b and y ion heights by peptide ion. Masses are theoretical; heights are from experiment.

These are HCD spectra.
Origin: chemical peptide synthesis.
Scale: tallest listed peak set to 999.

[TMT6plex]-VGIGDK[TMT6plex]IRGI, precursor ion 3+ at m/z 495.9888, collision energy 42
{132.102, 117} [y1]
{189.123, 150} [y2]
{329.239, 416} [b1]
{345.224, 150} [y3]
{386.260, 799} [b2]
{408.287, 766} [y5++]
{465.800, 33} [y6++]
{494.311, 100} [y7++]
{499.344, 283} [b3]
{514.829, 999} [b6++]
{550.853, 67} [y8++]
{556.366, 183} [b4]
{571.371, 316} [b7++]
{579.364, 500} [y9++]
{671.393, 799} [b5]
{815.566, 67} [y5]
{987.615, 166} [y7]
{1100.699, 67} [y8]
{1157.720, 150} [y9]

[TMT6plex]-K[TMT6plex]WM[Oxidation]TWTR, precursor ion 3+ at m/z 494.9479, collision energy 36
{175.119, 999} [y1]
{276.167, 49} [y2]
{294.218, 442} [b1++]
{387.257, 229} [b2++]
{460.775, 98} [b3++]
{462.246, 360} [y3]
{511.299, 197} [b4++]
{563.294, 197} [y4]
{587.428, 65} [b1]
{604.339, 82} [b5++]
{654.862, 115} [b6++]
{710.329, 33} [y5]
{896.408, 33} [y6]

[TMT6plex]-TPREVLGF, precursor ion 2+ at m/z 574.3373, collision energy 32
{166.086, 553} [y1]
{223.108, 738} [y2]
{331.218, 615} [b1]
{336.192, 200} [y3]
{357.211, 415} [b4++]
{406.745, 400} [b5++]
{463.287, 584} [b6++]
{491.798, 492} [b7++]
{812.483, 154} [b5]
{817.457, 999} [y7]
{925.567, 154} [b6]
{982.588, 108} [b7]

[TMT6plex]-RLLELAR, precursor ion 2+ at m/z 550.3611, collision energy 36
{175.119, 999} [y1]
{246.156, 50} [y2]
{359.240, 390} [y3]
{371.245, 200} [b4++]
{386.271, 190} [b1]
{427.787, 110} [b5++]
{463.305, 190} [b6++]
{488.283, 40} [y4]
{499.355, 30} [b2]
{601.367, 90} [y5]
{612.439, 40} [b3]
{714.451, 360} [y6]
{741.482, 370} [b4]
{854.566, 170} [b5]
{925.603, 450} [b6]

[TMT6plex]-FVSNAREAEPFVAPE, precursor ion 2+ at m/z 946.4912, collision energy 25
{245.113, 360} [y2]
{316.150, 120} [y3]
{377.239, 40} [b1]
{476.307, 30} [b2]
{617.325, 80} [b9++]
{659.340, 50} [y6]
{665.851, 10} [b10++]
{739.385, 90} [b11++]
{788.920, 420} [b12++]
{824.438, 999} [b13++]
{872.965, 40} [b14++]
{1033.563, 10} [b7]
{1233.642, 40} [b9]
{1416.675, 10} [y13]
{1576.832, 20} [b12]
{1647.869, 30} [b13]

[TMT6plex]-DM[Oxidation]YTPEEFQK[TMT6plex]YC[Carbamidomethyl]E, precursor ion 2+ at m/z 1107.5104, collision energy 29
{308.091, 40} [y2]
{345.197, 779} [b1]
{471.154, 30} [y3]
{492.233, 180} [b2]
{655.296, 260} [b3]
{729.842, 60} [y9++]
{756.344, 569} [b4]
{828.412, 290} [y4]
{872.437, 480} [b10++]
{953.969, 330} [b11++]
{956.471, 260} [y5]
{982.439, 70} [b6]
{1033.984, 190} [b12++]
{1103.539, 300} [y6]
{1111.482, 130} [b7]
{1232.582, 220} [y7]
{1258.550, 50} [b8]
{1386.609, 50} [b9]
{1458.677, 999} [y9]
{1559.725, 180} [y10]
{1722.788, 50} [y11]

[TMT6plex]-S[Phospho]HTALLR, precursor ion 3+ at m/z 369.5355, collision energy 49
{175.119, 999} [y1]
{267.617, 40} [b2++]
{287.190, 20} [y5++]
{288.203, 240} [y2]
{397.169, 30} [b1]
{401.287, 170} [y3]
{472.324, 150} [y4]
{573.372, 20} [y5]

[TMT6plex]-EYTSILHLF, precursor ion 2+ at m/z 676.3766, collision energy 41
{166.086, 50} [y1]
{359.213, 140} [b1]
{416.229, 40} [y3]
{522.276, 140} [b2]
{623.324, 190} [b3]
{710.356, 999} [b4]
{823.440, 849} [b5]
{936.524, 599} [b6]